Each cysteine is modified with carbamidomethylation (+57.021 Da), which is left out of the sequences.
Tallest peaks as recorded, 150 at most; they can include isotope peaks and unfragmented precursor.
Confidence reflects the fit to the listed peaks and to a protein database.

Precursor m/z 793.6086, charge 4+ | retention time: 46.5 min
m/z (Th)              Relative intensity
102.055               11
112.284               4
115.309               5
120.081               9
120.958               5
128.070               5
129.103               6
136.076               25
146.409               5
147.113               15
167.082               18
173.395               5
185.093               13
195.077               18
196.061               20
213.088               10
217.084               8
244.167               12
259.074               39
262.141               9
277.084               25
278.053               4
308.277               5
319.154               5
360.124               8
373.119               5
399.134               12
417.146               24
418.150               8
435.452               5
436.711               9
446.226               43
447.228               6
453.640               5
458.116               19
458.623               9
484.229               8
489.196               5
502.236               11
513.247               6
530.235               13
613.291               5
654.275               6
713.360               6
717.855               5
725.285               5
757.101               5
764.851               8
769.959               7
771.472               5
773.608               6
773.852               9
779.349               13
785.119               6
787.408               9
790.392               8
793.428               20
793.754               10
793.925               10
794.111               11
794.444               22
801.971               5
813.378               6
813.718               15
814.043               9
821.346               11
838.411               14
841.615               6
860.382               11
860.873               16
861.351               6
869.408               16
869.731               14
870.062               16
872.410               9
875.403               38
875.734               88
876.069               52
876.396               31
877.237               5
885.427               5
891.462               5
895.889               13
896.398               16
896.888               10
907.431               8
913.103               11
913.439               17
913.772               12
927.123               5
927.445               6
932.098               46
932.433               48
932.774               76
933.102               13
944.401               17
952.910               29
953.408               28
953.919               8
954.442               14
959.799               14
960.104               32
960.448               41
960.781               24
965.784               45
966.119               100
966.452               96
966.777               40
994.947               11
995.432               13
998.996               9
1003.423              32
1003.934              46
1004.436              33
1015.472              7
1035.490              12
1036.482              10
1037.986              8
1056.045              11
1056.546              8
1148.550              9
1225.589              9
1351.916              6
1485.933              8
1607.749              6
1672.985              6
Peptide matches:
1. EM(ox)TGIWRYLTNAYSRDEFTNTCPSDK, 99%
Monoisotopic mass: 3170.4073 Da; Precursor mass error: -0.6 ppm; Share of listed intensity explained: 56%; Bond coverage: 13 of 25; From protein: Chloride intracellular channel protein 4 (CLIC4, Q9Y696); Species: Homo sapiens; Measured neutral mass: 3170.405 Da; Order not shown by the fragments: E1-M2, R7-L9, Y13-T19, N20-C22, P23-S24
Peak labels: 147.11 -> y1 | 262.14 -> y2 | 446.23 -> y4 | 821.35 -> y7 | 860.38 -> y14++ | 895.89 -> y15++ | 952.91 -> y16++ | 1003.42 -> y17++ | 813.38 -> y20+++ | 875.40 -> y21+++ | 913.10 -> y22+++ | 932.10 -> y23+++ | 965.78 -> y24+++ | 277.08 -> b2 | 129.10 -> y1-H2O | 944.40 -> y16-NH3++ | 213.09 -> b2-CH4SO | 259.07 -> b2-H2O | 360.12 -> b3-H2O | 417.15 -> b4-H2O | 530.24 -> b5-H2O | 872.41 -> b7-H2O | 436.71 -> b7-H2O++ | 1035.49 -> b8-H2O | 1148.55 -> b9-H2O | 717.86 -> b12-H2O++ | 102.06 -> a1 | 120.08 -> Imm-F | 136.08 -> Imm-Y | 418.15 -> b4-H2O 13C | 447.23 -> y4 13C | 813.72 -> y20+++ 13C | 875.73 -> y21+++ 13C | 876.07 -> y21+++ 13C2 | 876.40 -> y21+++ 13C3 | 896.40 -> y15++ 13C | 913.44 -> y22+++ 13C | 913.77 -> y22+++ 13C2 | 932.43 -> y23+++ 13C | 932.77 -> y23+++ 13C2 | 933.10 -> y23+++ 13C3 | 953.41 -> y16++ 13C | 966.12 -> y24+++ 13C | 966.45 -> y24+++ 13C2

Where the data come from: Species: Homo sapiens. Digested with trypsin. Fragment ions were generated by HCD.